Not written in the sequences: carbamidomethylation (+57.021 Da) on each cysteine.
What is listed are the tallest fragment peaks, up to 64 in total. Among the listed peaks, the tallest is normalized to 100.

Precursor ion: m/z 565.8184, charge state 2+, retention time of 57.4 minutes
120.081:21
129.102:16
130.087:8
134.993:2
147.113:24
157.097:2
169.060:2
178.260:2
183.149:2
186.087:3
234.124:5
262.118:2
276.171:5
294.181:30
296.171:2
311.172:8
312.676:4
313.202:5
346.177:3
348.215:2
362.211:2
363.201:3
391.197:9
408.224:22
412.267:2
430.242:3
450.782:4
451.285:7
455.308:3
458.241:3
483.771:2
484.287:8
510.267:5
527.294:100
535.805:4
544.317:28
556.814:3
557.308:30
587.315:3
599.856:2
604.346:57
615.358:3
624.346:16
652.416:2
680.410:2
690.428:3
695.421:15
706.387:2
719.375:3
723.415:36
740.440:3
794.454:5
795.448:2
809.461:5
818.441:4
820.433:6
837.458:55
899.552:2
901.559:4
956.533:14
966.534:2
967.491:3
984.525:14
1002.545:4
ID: [+43.0058]-LRVDPVNFK
Certainty: 90%
Mods: carbamylation on the N-terminus
Monoisotopic mass: 1129.6244 Da
Mass error: -1.9 ppm
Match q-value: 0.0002
Measured neutral mass: 1129.622 Da
Interpreted peaks:
b(4): 527.294
y(5): 604.346
b(7): 837.458
b(6): 723.415
y(2): 294.181
precursor-NH3(2+): 557.308
y(1): 147.113
y(3): 408.224
Imm-F: 120.081
a(1): 129.102
b(5): 624.346
a(6): 695.421
y(8)-H2O: 956.533
b(8): 984.525
y(3)-NH3: 391.197
y(1)-NH3: 130.087
int(PVN): 311.172
b(7)-NH3: 820.433
b(2): 313.202
b(4)-NH3: 510.267
int(NF-CO): 234.124
a(7): 809.461
y(2)-H2O: 276.171
y(7): 818.441
b(5)(2+): 312.676
y(6): 719.375
int(PVNF): 458.241
precursor-H2O(2+): 556.814
y(5)-NH3: 587.315
b(8)-NH3: 967.491
b(1): 157.097
b(6)(2+): 362.211
b(3): 412.267
int(NF): 262.118
b(6)-NH3: 706.387
b(2)-NH3: 296.171

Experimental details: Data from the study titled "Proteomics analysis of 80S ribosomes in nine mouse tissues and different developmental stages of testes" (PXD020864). Sample source (organism): Mus musculus. Experimental condition: material: brain; time: adult; extract: 80S ribosome (monosome) proteins. Proteins were proteolysed with trypsin. Spectra were acquired by HCD fragmentation; the instrument was Orbitrap Fusion Lumos.